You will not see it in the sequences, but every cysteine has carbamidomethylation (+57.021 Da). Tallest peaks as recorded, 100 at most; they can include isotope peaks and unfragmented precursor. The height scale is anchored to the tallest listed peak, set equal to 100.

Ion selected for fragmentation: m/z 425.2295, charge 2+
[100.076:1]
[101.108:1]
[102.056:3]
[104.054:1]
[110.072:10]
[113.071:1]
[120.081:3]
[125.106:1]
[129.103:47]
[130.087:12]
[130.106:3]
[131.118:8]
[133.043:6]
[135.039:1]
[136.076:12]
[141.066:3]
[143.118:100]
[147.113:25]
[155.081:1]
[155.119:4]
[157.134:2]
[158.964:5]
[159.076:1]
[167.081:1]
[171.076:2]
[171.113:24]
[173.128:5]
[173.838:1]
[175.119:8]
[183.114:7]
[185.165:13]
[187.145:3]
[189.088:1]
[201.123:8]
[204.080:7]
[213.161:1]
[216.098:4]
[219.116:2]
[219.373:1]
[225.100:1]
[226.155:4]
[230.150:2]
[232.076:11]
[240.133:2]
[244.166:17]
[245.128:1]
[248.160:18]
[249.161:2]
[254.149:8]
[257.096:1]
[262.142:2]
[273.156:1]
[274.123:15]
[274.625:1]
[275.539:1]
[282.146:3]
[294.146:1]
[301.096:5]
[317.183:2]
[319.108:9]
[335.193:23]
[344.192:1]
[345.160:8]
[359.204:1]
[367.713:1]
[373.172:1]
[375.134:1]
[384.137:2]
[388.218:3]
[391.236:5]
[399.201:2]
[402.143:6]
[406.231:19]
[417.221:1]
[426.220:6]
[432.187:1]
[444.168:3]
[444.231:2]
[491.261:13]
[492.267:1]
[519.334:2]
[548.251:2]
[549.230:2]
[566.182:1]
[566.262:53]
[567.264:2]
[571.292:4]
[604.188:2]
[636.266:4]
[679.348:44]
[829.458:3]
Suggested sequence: AVICASTK
ID confidence: 0.99
Lower-ranked matches: none in contention
Matched intensity: 71%; Bond coverage: 6 of 7; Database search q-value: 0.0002; Neutral mass: 848.444 Da
Fragment assignments: Imm-K 101.108; y1-H2O 129.103; y1-NH3 130.087; y1-H2O isotope 130.106; Imm-C(cam) 133.043; internal AS-H2O 141.066; a2 143.118; y1 147.113; internal AS 159.076; internal ST-H2O 171.076; b2 171.113; internal VI-CO 185.165; internal ST 189.088; internal CA-CO 204.080; internal VI 213.161; y2-H2O 230.150; internal CA 232.076; y2 248.160; y2 isotope 249.161; internal IC 274.123; internal CAS-H2O 301.096; y3-H2O 317.183; internal CAS 319.108; y3 335.193; internal ICA 345.160; y4-H2O 388.218; y4 406.231; b4 444.231; y5-H2O 548.251; y5-NH3 549.230; y5 566.262; y5 isotope 567.264; y6 679.348

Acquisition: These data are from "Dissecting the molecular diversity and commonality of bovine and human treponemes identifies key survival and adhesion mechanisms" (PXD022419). Experimental condition: material: cell pellet. Enzymatic digestion was performed using trypsin. Source instrument: Q Exactive.